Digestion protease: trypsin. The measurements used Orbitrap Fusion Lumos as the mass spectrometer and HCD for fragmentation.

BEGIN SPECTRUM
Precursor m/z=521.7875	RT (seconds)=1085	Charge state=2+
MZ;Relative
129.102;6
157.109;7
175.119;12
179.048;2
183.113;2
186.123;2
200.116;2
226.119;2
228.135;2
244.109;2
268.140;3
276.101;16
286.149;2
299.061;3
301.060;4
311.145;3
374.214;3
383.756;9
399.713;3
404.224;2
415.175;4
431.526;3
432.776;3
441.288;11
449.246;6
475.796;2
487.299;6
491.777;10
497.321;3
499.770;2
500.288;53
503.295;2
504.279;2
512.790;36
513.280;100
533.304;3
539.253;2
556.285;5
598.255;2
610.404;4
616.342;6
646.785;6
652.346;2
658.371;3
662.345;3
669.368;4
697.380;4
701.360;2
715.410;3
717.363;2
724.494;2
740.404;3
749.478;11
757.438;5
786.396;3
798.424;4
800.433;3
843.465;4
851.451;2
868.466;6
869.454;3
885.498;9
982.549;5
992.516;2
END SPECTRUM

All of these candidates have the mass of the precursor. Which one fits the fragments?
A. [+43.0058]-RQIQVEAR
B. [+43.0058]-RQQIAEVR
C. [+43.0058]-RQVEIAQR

Candidate C: [+43.0058]-RQVEIAQR. How many b and y ions does each candidate match? 5 for A, 5 for B and 11 for C.

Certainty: probable
Fragment annotation:
m/z 157.11: y1-H2O
m/z 175.12: y1
m/z 200.12: b1
m/z 228.14: int. QV
m/z 286.15: y2-NH3
m/z 311.15: b2-NH3
m/z 374.21: y3
m/z 487.30: y4
m/z 512.79: p-H2O++
m/z 513.28: p-NH3++
m/z 539.25: b4-NH3
m/z 556.29: b4
m/z 616.34: y5
m/z 652.35: b5-NH3
m/z 669.37: b5
m/z 715.41: y6
m/z 740.40: b6
m/z 843.47: y7
m/z 868.47: b7